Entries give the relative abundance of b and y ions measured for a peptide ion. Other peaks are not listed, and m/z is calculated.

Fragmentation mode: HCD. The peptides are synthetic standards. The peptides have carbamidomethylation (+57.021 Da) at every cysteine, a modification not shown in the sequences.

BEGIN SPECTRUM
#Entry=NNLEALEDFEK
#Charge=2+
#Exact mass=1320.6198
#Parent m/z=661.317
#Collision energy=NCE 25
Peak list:
mz 147.113; y 5; ann y1,
mz 229.093; y 100; ann b2,
mz 276.155; y 4; ann y2,
mz 342.177; y 57; ann b3,
mz 390.692; y 1; ann y6^2,
mz 423.224; y 9; ann y3,
mz 471.220; y 15; ann b4,
mz 490.732; y 1; ann y8^2,
mz 538.251; y 14; ann y4,
mz 542.257; y 6; ann b5,
mz 547.274; y 4; ann y9^2,
mz 604.296; y 1; ann y10^2,
mz 655.341; y 2; ann b6,
mz 667.293; y 26; ann y5,
mz 780.377; y 31; ann y6,
mz 784.384; y 1; ann b7,
mz 851.415; y 64; ann y7,
mz 899.411; y 1; ann b8,
mz 980.457; y 70; ann y8,
mz 1046.479; y 1; ann b9,
mz 1093.541; y 35; ann y9,
mz 1175.521; y 1; ann b10,
mz 1207.584; y 1; ann y10
END SPECTRUM

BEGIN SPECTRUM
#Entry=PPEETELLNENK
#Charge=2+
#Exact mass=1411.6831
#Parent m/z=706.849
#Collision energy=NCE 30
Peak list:
mz 147.113; y 34; ann y1,
mz 195.113; y 7; ann b2,
mz 261.156; y 52; ann y2,
mz 324.155; y 13; ann b3,
mz 453.198; y 15; ann b4,
mz 504.241; y 22; ann y4,
mz 617.325; y 17; ann y5,
mz 658.322; y 100; ann y11^2,
mz 683.288; y 26; ann b6,
mz 730.409; y 12; ann y6,
mz 796.372; y 45; ann b7,
mz 909.456; y 41; ann b8,
mz 960.500; y 18; ann y8,
mz 1023.499; y 20; ann b9,
mz 1089.542; y 17; ann y9,
mz 1152.542; y 27; ann b10,
mz 1218.585; y 14; ann y10,
mz 1315.638; y 25; ann y11
END SPECTRUM

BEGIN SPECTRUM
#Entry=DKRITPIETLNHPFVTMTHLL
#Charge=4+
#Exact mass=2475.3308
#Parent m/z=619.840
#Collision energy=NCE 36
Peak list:
mz 132.102; y 27; ann y1,
mz 242.150; y 4; ann y4^2,
mz 245.186; y 38; ann y2,
mz 307.685; y 10; ann b5^2,
mz 352.201; y 10; ann b9^3,
mz 356.211; y 100; ann b6^2,
mz 382.245; y 38; ann y3,
mz 400.230; y 13; ann b3,
mz 412.753; y 61; ann b7^2,
mz 477.274; y 26; ann b8^2,
mz 483.293; y 16; ann y4,
mz 513.314; y 13; ann b4,
mz 527.798; y 13; ann b9^2,
mz 529.789; y 27; ann y9^2,
mz 554.970; y 8; ann b14^3,
mz 587.993; y 6; ann b15^3,
mz 589.315; y 4; ann y15^3,
mz 598.318; y 9; ann y10^2,
mz 614.362; y 70; ann b5,
mz 621.666; y 14; ann y16^3,
mz 621.676; y 14; ann b16^3,
mz 641.362; y 13; ann b11^2,
mz 655.340; y 11; ann y11^2,
mz 655.349; y 11; ann y17^3,
mz 709.891; y 26; ann b12^2,
mz 711.882; y 8; ann y12^2,
mz 715.381; y 40; ann y6,
mz 762.406; y 41; ann y13^2,
mz 814.449; y 31; ann y7,
mz 824.499; y 25; ann b7,
mz 826.927; y 37; ann y14^2,
mz 831.952; y 10; ann b14^2,
mz 881.486; y 20; ann b15^2,
mz 883.469; y 10; ann y15^2,
mz 931.995; y 16; ann y16^2,
mz 932.010; y 16; ann b16^2,
mz 953.541; y 13; ann b8,
mz 961.518; y 15; ann y8,
mz 997.530; y 11; ann b17^2,
mz 1039.061; y 11; ann y18^2,
mz 1048.054; y 7; ann b18^2,
mz 1058.570; y 47; ann y9,
mz 1281.716; y 11; ann b11
END SPECTRUM

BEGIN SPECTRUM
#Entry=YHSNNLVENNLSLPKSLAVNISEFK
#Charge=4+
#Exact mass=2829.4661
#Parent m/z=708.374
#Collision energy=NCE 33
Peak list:
mz 147.113; y 35; ann y1,
mz 294.181; y 46; ann y2,
mz 301.130; y 40; ann b2,
mz 365.169; y 15; ann b6^2,
mz 414.704; y 12; ann b7^2,
mz 502.204; y 14; ann b4,
mz 510.256; y 47; ann y4,
mz 616.247; y 93; ann b5,
mz 623.340; y 26; ann y5,
mz 666.880; y 66; ann y12^2,
mz 723.422; y 21; ann y13^2,
mz 729.331; y 100; ann b6,
mz 737.383; y 44; ann y6,
mz 766.938; y 18; ann y14^2,
mz 803.424; y 10; ann b22^3,
mz 823.480; y 17; ann y15^2,
mz 828.400; y 35; ann b7,
mz 836.451; y 44; ann y7,
mz 862.442; y 12; ann b15^2,
mz 907.488; y 30; ann y8,
mz 937.523; y 24; ann y17^2,
mz 1002.044; y 31; ann y18^2,
mz 1020.572; y 11; ann y9,
mz 1051.578; y 14; ann y19^2,
mz 1107.604; y 29; ann y10,
mz 1185.528; y 15; ann b10,
mz 1332.752; y 44; ann y12
END SPECTRUM

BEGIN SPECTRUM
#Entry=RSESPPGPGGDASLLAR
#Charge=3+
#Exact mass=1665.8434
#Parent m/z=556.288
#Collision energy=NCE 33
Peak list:
mz 175.119; y 11; ann y1,
mz 230.611; y 1; ann b4^2,
mz 244.140; y 1; ann b2,
mz 246.156; y 8; ann y2,
mz 279.138; y 7; ann b5^2,
mz 327.664; y 1; ann b6^2,
mz 356.175; y 4; ann b7^2,
mz 359.240; y 12; ann y3,
mz 373.183; y 12; ann b3,
mz 404.701; y 7; ann b8^2,
mz 433.212; y 6; ann b9^2,
mz 460.215; y 79; ann b4,
mz 461.723; y 2; ann b10^2,
mz 472.324; y 12; ann y4,
mz 478.762; y 48; ann y10^2,
mz 507.272; y 2; ann y11^2,
mz 519.236; y 1; ann b11^2,
mz 554.755; y 2; ann b12^2,
mz 555.799; y 10; ann y12^2,
mz 557.268; y 5; ann b5,
mz 559.356; y 33; ann y5,
mz 598.271; y 1; ann b13^2,
mz 604.325; y 16; ann y13^2,
mz 630.393; y 39; ann y6,
mz 654.321; y 3; ann b6,
mz 711.342; y 100; ann b7,
mz 711.355; y 100; ann b15^2,
mz 745.420; y 15; ann y7,
mz 802.442; y 28; ann y8,
mz 859.463; y 63; ann y9,
mz 865.416; y 3; ann b9,
mz 922.438; y 2; ann b10,
mz 956.516; y 24; ann y10,
mz 1013.537; y 28; ann y11,
mz 1037.465; y 6; ann b11,
mz 1110.590; y 12; ann y12
END SPECTRUM

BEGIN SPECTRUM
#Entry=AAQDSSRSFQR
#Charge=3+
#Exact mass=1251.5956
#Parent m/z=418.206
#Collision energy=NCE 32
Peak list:
mz 143.081; y 16; ann b2,
mz 175.119; y 15; ann y1,
mz 271.140; y 1; ann b3,
mz 303.178; y 5; ann y2,
mz 347.193; y 2; ann y5^2,
mz 390.709; y 7; ann y6^2,
mz 434.225; y 64; ann y7^2,
mz 450.246; y 4; ann y3,
mz 491.739; y 58; ann y8^2,
mz 537.278; y 13; ann y4,
mz 555.768; y 100; ann y9^2,
mz 591.286; y 47; ann y10^2
END SPECTRUM

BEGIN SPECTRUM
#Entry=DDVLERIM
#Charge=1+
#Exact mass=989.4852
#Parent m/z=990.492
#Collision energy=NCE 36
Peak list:
mz 150.058; y 1; ann y1,
mz 231.061; y 10; ann b2,
mz 263.142; y 6; ann y2,
mz 330.130; y 72; ann b3,
mz 419.243; y 34; ann y3,
mz 443.214; y 23; ann b4,
mz 548.286; y 6; ann y4,
mz 572.256; y 9; ann b5,
mz 661.370; y 6; ann y5,
mz 728.357; y 39; ann b6,
mz 760.439; y 100; ann y6,
mz 841.441; y 7; ann b7,
mz 875.466; y 41; ann y7
END SPECTRUM

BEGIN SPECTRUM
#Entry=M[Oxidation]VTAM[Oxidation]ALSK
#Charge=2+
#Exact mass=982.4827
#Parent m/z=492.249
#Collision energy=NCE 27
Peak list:
mz 147.113; y 12; ann y1,
mz 234.145; y 17; ann y2,
mz 247.111; y 30; ann b2,
mz 347.229; y 5; ann y3,
mz 348.159; y 12; ann b3,
mz 369.197; y 4; ann y7^2,
mz 418.266; y 8; ann y4,
mz 418.731; y 2; ann y8^2,
mz 419.196; y 1; ann b4,
mz 565.301; y 11; ann y5,
mz 636.339; y 31; ann y6,
mz 737.386; y 100; ann y7,
mz 750.352; y 17; ann b7,
mz 836.455; y 13; ann y8
END SPECTRUM

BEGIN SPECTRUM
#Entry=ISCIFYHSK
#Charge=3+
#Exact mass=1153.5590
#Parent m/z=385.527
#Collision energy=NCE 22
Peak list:
mz 147.113; y 7; ann y1,
mz 201.123; y 11; ann b2,
mz 234.145; y 4; ann y2,
mz 361.154; y 11; ann b3,
mz 371.204; y 6; ann y3,
mz 397.713; y 2; ann y6^2,
mz 477.729; y 31; ann y7^2,
mz 521.245; y 100; ann y8^2,
mz 534.267; y 15; ann y4,
mz 681.336; y 43; ann y5,
mz 794.420; y 35; ann y6
END SPECTRUM

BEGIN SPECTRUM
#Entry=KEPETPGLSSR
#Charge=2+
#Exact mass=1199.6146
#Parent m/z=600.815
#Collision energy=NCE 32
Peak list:
mz 175.119; y 3; ann y1,
mz 258.145; y 8; ann b2,
mz 262.151; y 1; ann y2,
mz 308.674; y 4; ann y6^2,
mz 349.183; y 3; ann y3,
mz 355.198; y 1; ann b3,
mz 359.198; y 5; ann y7^2,
mz 462.267; y 1; ann y4,
mz 472.246; y 37; ann y9^2,
mz 484.240; y 1; ann b4,
mz 519.289; y 3; ann y5,
mz 536.767; y 1; ann y10^2,
mz 585.288; y 2; ann b5,
mz 616.341; y 44; ann y6,
mz 717.389; y 22; ann y7,
mz 846.432; y 9; ann y8,
mz 943.484; y 100; ann y9,
mz 1072.527; y 11; ann y10
END SPECTRUM